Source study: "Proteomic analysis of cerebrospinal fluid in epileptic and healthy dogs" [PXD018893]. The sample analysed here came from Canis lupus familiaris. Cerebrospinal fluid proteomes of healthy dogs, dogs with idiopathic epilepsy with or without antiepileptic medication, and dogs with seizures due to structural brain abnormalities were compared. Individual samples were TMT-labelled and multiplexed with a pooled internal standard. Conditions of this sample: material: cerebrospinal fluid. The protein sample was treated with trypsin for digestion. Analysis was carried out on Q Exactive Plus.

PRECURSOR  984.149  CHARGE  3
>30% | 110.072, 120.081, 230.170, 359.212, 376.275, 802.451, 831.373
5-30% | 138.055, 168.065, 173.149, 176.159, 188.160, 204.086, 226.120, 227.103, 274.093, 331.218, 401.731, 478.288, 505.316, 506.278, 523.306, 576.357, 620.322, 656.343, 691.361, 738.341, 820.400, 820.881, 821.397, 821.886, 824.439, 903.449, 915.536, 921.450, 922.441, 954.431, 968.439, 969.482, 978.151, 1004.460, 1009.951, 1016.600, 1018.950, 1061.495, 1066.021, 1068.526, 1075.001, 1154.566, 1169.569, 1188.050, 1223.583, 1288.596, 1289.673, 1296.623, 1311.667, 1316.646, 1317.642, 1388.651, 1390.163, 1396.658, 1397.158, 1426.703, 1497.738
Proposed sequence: (tmt)-EFNAETFTFHADLC(cam)TLPEAEK(tmt), carrying a sodium ion in place of a proton (+21.982 Da) at an undetermined site [90%]
Protein's organism: Canis lupus
Ion assignments:
110.072: imm(H)
120.081: imm(F)
227.103: int(PE)
230.170: intact tag
331.218: a1
359.212: b1
376.275: y1
401.731: y5++
478.288: a2
505.316: y2
506.278: b2
576.357: y3
620.322: b3
691.361: b4
802.451: y5
820.400: b5
821.397: b5 iso1
831.373: b12++
903.449: b6-H2O
915.536: y6
921.450: b6
978.151: p-H2O+++
1009.951: b15-NH3++
1016.600: y7
1066.021: y16++
1068.526: b7
1075.001: b16++
1169.569: b8
1188.050: b18++
1223.583: b19++
1289.673: y9
1296.623: y20++
1316.646: b9
1317.642: b9 iso1
1426.703: y10
1497.738: y11